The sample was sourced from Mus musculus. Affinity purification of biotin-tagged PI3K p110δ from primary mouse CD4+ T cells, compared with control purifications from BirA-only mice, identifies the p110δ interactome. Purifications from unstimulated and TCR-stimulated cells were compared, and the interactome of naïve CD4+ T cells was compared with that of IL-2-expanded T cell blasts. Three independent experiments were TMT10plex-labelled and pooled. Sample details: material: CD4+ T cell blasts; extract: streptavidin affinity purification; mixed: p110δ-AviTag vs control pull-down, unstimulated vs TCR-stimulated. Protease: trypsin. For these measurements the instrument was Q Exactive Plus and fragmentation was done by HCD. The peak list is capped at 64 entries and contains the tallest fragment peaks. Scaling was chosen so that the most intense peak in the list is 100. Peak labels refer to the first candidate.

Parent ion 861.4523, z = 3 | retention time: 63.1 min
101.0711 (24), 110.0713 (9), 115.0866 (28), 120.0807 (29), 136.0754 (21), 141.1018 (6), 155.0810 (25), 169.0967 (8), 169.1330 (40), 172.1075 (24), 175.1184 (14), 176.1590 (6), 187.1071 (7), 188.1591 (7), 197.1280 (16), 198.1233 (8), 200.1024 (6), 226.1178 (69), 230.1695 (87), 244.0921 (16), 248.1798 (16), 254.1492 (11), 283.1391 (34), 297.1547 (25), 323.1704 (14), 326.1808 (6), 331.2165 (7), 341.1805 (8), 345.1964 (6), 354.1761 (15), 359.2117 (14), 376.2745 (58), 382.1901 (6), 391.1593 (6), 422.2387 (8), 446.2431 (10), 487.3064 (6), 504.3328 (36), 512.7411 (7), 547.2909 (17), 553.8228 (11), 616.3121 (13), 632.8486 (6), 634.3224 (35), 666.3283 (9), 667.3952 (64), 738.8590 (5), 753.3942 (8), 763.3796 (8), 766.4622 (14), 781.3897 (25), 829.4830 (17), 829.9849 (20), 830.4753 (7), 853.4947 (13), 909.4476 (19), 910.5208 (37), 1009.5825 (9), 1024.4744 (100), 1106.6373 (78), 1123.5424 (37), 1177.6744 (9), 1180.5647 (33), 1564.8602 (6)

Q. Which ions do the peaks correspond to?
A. y1 +K[+229.1629] 376.27; y2 +Q 504.33; y3 +Y 667.40; y4 +V 766.46; y5 +S 853.49; y6 +G 910.52; y7 +V 1009.58; y8 +P 1106.64; y8²⁺ 553.82; y9 +A 1177.67; b1 +[+229.1629]-E 359.21; b2 +S 446.24; b3 +T 547.29; b4 +S 634.32; b5 +F 781.39; b6 +Q 909.45; b7 +D 1024.47; b8 +V 1123.54; b9 +G 1180.56; y2-NH3 487.31; b4-H2O 616.31; b5-H2O 763.38; a1 331.22; a5 753.39; int AP-CO 141.10; int GP 155.08; int AP 169.10; int PV-CO 169.13; int QA-CO 172.11; int SV 187.11; int PV 197.13; int PQ-CO 198.12; int QA 200.10; int PQ 226.12; int QD 244.09; int VGP 254.15; int GPQ 283.14; int PQA 297.15; int PVGS 341.18; int GPQA 354.18; int FQD 391.16; Imm-Q 101.07; Imm-F 120.08; Imm-Y 136.08; tag ion 230.17

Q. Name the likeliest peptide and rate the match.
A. [+229.1629]-ESTSFQDVGPQAPVGSVYQK[+229.1629]
Probability: 99%
Competing matches: n/a

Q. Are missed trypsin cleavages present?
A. No missed sites.

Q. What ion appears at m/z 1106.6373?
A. The ion at m/z 1106.6373 is y8, corresponding to the last 8 residues (PVGSVYQK), charge 1+.

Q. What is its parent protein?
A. Drebrin-like protein (Dbnl, Q62418), residues 145 to 164.